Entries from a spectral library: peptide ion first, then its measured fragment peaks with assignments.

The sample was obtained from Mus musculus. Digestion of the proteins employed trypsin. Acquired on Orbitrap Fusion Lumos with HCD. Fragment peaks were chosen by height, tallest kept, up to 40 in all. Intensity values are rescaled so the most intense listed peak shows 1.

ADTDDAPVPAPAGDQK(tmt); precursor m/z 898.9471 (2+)
141.066  0.047
141.102  0.057 "internal AP-28"
152.056  0.056
169.097  0.089 "internal AP"
169.133  0.102 "internal PV-28"
178.200  0.119
187.071  0.043 "b2"
197.128  0.076 "internal PV"
217.082  0.049 "internal DT"
230.170  0.101 "whole tag"
284.124  0.044 "internal DAP"
302.098  0.066 "internal DDA"
314.098  0.035 "internal DTD-18"
332.109  0.103 "internal DTD"
341.145  0.049 "internal PAGD"
376.276  0.116 "y1"
383.192  0.053 "internal DAPV"
385.135  0.045 "b4-18"
403.146  0.051 "b4"
422.740  0.339
458.259  0.037
472.167  0.035
487.308  0.047 "y2-17"
500.162  0.111 "b5-18"
500.199  0.039
504.334  0.369 "y2"
506.785  0.045 "y8(2+)"
518.173  0.042 "b5"
571.199  0.051 "b6-18"
572.220  0.052
589.209  0.046 "b6"
619.361  0.070 "y3"
676.383  0.211 "y4"
686.262  0.036 "b7"
747.420  0.112 "y5"
844.472  0.925 "y6"
915.509  0.157 "y7"
1012.562  1.000 "y8"
1111.631  0.057 "y9"
1208.683  0.165 "y10"
Conf.: 98%

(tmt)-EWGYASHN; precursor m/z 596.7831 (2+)
133.043  0.055
136.076  0.307 "immonium Y"
152.057  0.080
156.077  0.107
159.092  0.036 "immonium W"
173.129  0.037
178.204  0.117
179.093  0.050
187.144  0.036
197.103  0.075 "internal SH-28"
207.088  0.046 "internal SH-18"
225.098  0.193 "internal SH"
230.170  0.262 "whole tag"
243.109  0.050
252.109  0.088 "y2-18"
253.093  0.115 "y2-17"
270.120  0.253 "y2"
331.218  0.102 "a1"
340.126  0.035 "y3-17"
357.152  0.078 "y3"
357.178  0.038
359.213  0.303 "b1"
376.276  0.197
421.700  0.047
433.296  0.036
482.257  0.035
504.335  0.049
517.297  0.079 "a2"
545.292  0.167 "b2"
602.314  0.709 "b3"
719.425  0.041
737.382  0.482 "a4"
765.377  1.000 "b4"
808.419  0.184 "a5"
836.414  0.857 "b5"
842.392  0.050
879.458  0.038
895.451  0.264 "a6"
905.435  0.413 "b6-18"
923.446  0.629 "b6"
Conf.: 99%

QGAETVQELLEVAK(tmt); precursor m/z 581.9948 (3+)
178.199  0.038
178.206  0.037
183.113  0.049 "internal TV-18"
201.123  0.052 "internal TV"
215.139  0.062 "internal EL-28"
230.170  0.132 "whole tag"
240.098  0.048 "b3-17"
241.082  0.060
243.134  0.119 "internal EL"
258.109  0.130 "internal QE"
341.146  0.034
368.157  0.034 "b4-18"
371.193  0.039 "internal QEL"
376.276  0.524 "y1"
386.167  0.063 "b4"
422.698  0.036
440.214  0.057
447.313  1.000 "y2"
452.178  0.103
458.225  0.042 "internal ETVQ"
469.204  0.080 "b5-18"
470.188  0.054 "b5-17"
487.215  0.065 "b5"
546.382  0.493 "y3"
551.247  0.081
568.273  0.116 "b6-18"
586.283  0.103 "b6"
657.414  0.083 "y4-18"
675.424  0.436 "y4"
696.331  0.053 "b7-18"
714.342  0.077 "b7"
788.508  0.163 "y5"
825.374  0.137 "b8-18"
826.370  0.144 "b8-18 iso1"
827.363  0.068
843.384  0.182 "b8"
938.458  0.053 "b9-18"
939.458  0.063 "b9-18 iso1"
956.468  0.054 "b9"
957.471  0.069
Conf.: 99%

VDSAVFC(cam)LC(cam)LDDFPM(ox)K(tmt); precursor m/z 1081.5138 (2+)
120.081  0.146 "immonium F"
133.043  0.081 "immonium C(cam)"
165.102  0.061
178.199  0.083
178.205  0.132
215.103  0.145 "b2"
219.149  0.062
230.170  0.258 "whole tag"
246.127  0.130
256.093  0.229 "internal DSA-18"
258.145  0.100 "internal SAV"
274.103  0.175 "internal DSA"
274.122  0.107
284.124  0.264 "b3-18"
302.135  0.164 "b3"
308.106  0.175
327.166  0.095
345.177  0.094 "a4"
355.161  0.260 "b4-18"
373.172  0.283 "b4"
376.276  0.361 "y1"
421.191  0.069 "internal FC(cam)L"
434.153  0.080 "internal C(cam)LC(cam)"
459.313  0.075 "y2-64"
556.366  1.000 "y3-64"
620.364  0.412 "y3"
703.434  0.526 "y4-64"
767.432  0.154 "y4"
818.461  0.190 "y5-64"
882.459  0.069 "y5"
933.487  0.228 "y6-64"
997.485  0.080 "y6"
1046.572  0.150 "y7-64"
1206.601  0.170 "y8-64"
1207.604  0.261
1319.685  0.097 "y9-64"
1320.689  0.120 "y9-64 iso1"
1479.716  0.077 "y10-64"
1480.717  0.135 "y10-64 iso1"
1627.785  0.141
Conf.: 95%